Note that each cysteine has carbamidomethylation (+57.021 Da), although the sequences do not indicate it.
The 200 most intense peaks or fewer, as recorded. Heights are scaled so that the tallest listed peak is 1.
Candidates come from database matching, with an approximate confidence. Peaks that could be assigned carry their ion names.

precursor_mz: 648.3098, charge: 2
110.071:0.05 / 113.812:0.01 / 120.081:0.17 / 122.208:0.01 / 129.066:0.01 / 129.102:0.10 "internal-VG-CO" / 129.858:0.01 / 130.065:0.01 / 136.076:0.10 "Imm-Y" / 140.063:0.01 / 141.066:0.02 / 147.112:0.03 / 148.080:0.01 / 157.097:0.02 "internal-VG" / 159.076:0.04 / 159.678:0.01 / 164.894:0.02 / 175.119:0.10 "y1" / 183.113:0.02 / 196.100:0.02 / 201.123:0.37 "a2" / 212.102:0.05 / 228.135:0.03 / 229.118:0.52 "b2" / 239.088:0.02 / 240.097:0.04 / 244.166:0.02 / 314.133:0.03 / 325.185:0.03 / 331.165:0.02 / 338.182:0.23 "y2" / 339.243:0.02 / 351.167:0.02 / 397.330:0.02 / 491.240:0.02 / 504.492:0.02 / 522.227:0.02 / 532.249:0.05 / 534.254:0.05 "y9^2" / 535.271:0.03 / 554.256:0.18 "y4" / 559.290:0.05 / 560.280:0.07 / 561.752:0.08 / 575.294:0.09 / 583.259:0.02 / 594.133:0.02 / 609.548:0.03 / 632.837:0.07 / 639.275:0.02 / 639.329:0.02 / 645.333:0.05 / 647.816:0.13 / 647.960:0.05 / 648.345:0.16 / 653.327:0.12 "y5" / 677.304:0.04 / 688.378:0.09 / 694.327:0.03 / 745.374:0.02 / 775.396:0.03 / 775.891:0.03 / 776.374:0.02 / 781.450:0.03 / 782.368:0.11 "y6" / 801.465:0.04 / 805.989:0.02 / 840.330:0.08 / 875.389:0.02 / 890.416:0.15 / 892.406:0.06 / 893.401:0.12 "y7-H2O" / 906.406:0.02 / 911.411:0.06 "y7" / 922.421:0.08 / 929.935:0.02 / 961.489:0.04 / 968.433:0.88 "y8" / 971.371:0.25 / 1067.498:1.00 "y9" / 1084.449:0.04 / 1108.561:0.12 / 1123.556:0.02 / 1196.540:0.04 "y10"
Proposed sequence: VEVGT(fo)EVTDYR (good, 90%)
Modifications: formylation on T5 | Precursor mass error: +0.7 ppm | Intensity explained: 57% | Backbone bonds with an ion: 9 of 10 | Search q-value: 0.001 | Taxon: Homo sapiens | Neutral mass: 1294.605 Da

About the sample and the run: The biological source of the sample is Homo sapiens. Affinity purification-mass spectrometry of Twin-Strep-tagged PD-1 expressed in Jurkat T cells to define the PD-1 interactome after contact with Raji B cells, with or without PD-L1 and the superantigen SEE. Cells were lysed before or 2 and 5 min after contact, with untagged PD-1 Jurkat cells as specificity controls, in three biological replicates. The runs here are peak lists from data-dependent runs used for spectral library building. Enzyme used for proteolysis: trypsin. The mass spectrometer used for acquisition was Orbitrap Fusion Lumos. Multiply charged fragments may be listed at their singly charged m/z, since the data were charge-deconvoluted.